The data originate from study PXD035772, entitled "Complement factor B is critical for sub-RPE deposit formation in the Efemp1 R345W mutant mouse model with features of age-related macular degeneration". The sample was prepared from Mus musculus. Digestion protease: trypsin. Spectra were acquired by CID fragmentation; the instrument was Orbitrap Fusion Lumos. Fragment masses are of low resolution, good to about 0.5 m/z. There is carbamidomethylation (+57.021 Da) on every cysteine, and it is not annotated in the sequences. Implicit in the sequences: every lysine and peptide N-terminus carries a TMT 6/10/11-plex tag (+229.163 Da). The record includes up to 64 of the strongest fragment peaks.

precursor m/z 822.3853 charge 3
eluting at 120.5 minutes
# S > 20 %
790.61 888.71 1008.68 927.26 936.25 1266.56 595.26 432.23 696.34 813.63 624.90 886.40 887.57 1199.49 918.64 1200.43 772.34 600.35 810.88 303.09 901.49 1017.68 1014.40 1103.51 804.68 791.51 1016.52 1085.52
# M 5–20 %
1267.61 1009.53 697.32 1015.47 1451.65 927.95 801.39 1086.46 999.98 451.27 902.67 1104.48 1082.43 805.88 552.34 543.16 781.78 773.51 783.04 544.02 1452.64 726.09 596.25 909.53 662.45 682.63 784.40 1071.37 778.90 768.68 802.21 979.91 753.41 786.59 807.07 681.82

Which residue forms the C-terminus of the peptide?
R (arginine).

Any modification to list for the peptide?
Yes, the peptide bears oxidation to kynurenine on W13.

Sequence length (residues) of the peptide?
Residues: 18.

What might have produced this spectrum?
1. TVNDLEDSYGQQW(+3.99)TYEQR - 0.90

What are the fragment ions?
y2 (303.09) | y3 (432.23) | y4 (595.26) | y4 13C (596.25) | y9++ (600.35) | b9-H2O++ (624.90) | b10++ (662.45) | y10++ (681.82) | y5 (696.34) | y5 13C (697.32) | b5 (772.34) | b5 13C (773.51) | y12++ (783.04) | b12++ (790.61) | y6 (886.40) | b6 (901.49) | b6 13C (902.67) | b14++ (936.25) | b15-H2O++ (1008.68) | y7 (1014.40) | b7 (1016.52) | b15++ (1017.68) | b16++ (1082.43) | b8-H2O (1085.52) | b8 (1103.51) | b8 13C (1104.48) | y9 (1199.49) | y9 13C (1200.43) | b9 (1266.56) | b9 13C (1267.61) | b11 (1451.65) | b11 13C (1452.64)